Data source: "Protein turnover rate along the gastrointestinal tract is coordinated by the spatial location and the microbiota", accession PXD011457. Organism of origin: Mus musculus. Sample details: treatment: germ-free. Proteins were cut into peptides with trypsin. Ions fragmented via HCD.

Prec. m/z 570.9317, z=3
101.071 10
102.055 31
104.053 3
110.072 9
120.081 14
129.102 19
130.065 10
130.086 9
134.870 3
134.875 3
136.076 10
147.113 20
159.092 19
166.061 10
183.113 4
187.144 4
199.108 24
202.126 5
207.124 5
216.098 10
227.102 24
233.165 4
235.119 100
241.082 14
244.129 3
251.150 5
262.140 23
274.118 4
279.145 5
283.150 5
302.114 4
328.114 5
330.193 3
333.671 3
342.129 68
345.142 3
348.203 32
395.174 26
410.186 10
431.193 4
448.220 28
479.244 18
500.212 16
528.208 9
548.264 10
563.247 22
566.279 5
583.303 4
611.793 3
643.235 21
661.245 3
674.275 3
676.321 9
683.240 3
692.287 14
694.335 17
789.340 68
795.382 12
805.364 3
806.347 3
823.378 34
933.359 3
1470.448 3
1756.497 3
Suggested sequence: PHLMSQEVPEDWDK
Chance of being right: 0.99
Calculated monoisotopic mass: 1709.7719 Da | Precursor error: +0.8 ppm | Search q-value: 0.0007 | From protein: Protein disulfide-isomerase (P4hb, P09103) | Position in protein: 355-368 | Neutral mass: 1709.773 Da | Order not shown by the fragments: P1-H2
Fragment annotation:
147.113: y1
262.140: y2
448.220: y3
563.247: y4
692.287: y5
789.340: y6
395.174: y6++
235.119: b2
348.203: b3
479.244: b4
566.279: b5
694.335: b6
823.378: b7
129.102: y1-H2O
130.086: y1-NH3
244.129: y2-H2O
431.193: y3-NH3
216.098: y3-NH3++
674.275: y5-H2O
330.193: b3-H2O
548.264: b5-H2O
676.321: b6-H2O
805.364: b7-H2O
806.347: b7-NH3
207.124: a2
795.382: a7
199.108: int PE-CO
227.102: int PE
251.150: int HL
274.118: int DW-CO
302.114: int DW
342.129: int PED
345.142: int SQE
528.208: int PEDW
643.235: int PEDWD
101.071: Q immonium
102.055: E immonium
104.053: M immonium
110.072: H immonium
159.092: W immonium